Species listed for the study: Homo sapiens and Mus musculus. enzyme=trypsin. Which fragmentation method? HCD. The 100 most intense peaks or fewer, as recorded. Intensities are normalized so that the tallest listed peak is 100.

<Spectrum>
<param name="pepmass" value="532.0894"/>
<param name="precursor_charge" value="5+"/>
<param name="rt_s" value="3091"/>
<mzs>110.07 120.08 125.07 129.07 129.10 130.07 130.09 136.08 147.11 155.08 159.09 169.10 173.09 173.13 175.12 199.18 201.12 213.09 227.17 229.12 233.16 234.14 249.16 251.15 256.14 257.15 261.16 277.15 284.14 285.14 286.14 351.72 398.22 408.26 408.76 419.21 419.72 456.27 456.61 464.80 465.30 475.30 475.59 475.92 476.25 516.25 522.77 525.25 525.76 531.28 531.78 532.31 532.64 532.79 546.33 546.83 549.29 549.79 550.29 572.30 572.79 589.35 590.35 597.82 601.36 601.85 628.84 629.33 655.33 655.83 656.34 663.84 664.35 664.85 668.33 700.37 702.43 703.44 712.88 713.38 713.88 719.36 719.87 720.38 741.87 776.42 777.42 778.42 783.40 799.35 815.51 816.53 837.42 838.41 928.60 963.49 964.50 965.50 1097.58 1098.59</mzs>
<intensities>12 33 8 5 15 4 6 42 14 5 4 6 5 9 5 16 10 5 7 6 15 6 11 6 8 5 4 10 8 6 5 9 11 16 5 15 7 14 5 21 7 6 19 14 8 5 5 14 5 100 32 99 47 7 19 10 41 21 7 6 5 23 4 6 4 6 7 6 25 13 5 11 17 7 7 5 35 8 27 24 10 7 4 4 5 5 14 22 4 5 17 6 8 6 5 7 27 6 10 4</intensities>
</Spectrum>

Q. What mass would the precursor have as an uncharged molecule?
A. A neutral mass of 2655.411 Da follows from (m/z − 1.00728) × 5.

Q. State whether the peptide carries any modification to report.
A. None.

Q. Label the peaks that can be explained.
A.
- imm(H), 110.07
- imm(F), 120.08
- y1-H2O, 129.10
- y1-NH3, 130.09
- imm(Y), 136.08
- y1, 147.11
- internal-TA-H2O, 155.08
- internal-TA, 173.09
- internal-LL-CO, 199.18
- internal-DP, 213.09
- internal-LL, 227.17
- a2, 233.16
- internal-YL-CO, 249.16
- internal-IH, 251.15
- b2, 261.16
- internal-YL, 277.15
- y6^2, 351.72
- b3, 398.22
- y7^2, 408.26
- y7^2 M+1, 408.76
- y8^2, 464.80
- y8^2 M+1, 465.30
- y4, 475.30
- y9^2, 546.33
- y9^2 M+1, 546.83
- b9^2, 549.29
- b9^2 M+1, 549.79
- y5, 589.35
- y5 M+1, 590.35
- b10^2, 597.82
- y10-H2O^2, 601.36
- y10-NH3^2, 601.85
- b11^2, 655.33
- b11^2 M+1, 655.83
- b11^2 M+2, 656.34
- y6, 702.43
- y6 M+1, 703.44
- b12^2, 719.36
- b13^2, 783.40
- y7, 815.51
- y8, 928.60
- b9, 1097.58
- b9 M+1, 1098.59

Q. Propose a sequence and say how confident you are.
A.
#1 FIHLLRSDDPDQQYLILNTARK, 99%

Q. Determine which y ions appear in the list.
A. y1, y4, y5, y6, y7, y8 and y9.

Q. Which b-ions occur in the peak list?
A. b2, b3, b9, b10, b11, b12 and b13.